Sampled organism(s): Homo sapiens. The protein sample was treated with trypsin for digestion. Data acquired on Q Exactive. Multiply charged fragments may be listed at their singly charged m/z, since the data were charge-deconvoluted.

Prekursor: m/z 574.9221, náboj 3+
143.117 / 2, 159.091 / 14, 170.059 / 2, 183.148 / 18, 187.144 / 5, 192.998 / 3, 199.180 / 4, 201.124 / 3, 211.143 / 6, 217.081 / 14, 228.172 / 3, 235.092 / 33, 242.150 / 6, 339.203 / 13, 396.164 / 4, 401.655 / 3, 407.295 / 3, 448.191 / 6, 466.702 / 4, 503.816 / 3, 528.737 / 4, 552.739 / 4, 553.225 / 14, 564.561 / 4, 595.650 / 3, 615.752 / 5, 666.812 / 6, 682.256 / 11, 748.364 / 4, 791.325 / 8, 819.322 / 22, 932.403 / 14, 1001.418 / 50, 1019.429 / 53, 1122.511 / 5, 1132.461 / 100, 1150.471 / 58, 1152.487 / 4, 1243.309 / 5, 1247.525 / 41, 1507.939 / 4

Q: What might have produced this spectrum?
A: DNWHEHISMPLQTD [0.99]

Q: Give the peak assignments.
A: 235.09 y2 | 682.26 b5 | 819.32 b6 | 932.40 b7 | 466.70 b7^2 | 1019.43 b8 | 1150.47 b9 | 1247.53 b10 | 217.08 y2-H2O | 1001.42 b8-H2O | 1132.46 b9-H2O | 615.75 b10-NH3^2 | 791.33 a6 | 183.15 internal PL-CO | 201.12 internal IS | 211.14 internal PL | 242.15 internal LQ | 339.20 internal PLQ | 159.09 imm W

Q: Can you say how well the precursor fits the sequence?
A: The m/z calculates to 574.9229, so the error is -1.3 ppm.

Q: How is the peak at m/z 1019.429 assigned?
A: m/z 1019.429 is assigned as b8, that is, the first 8 residues (DNWHEHIS), charge 1+.

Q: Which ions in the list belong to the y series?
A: y2.

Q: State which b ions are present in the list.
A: b5, b6, b7, b8, b9 and b10.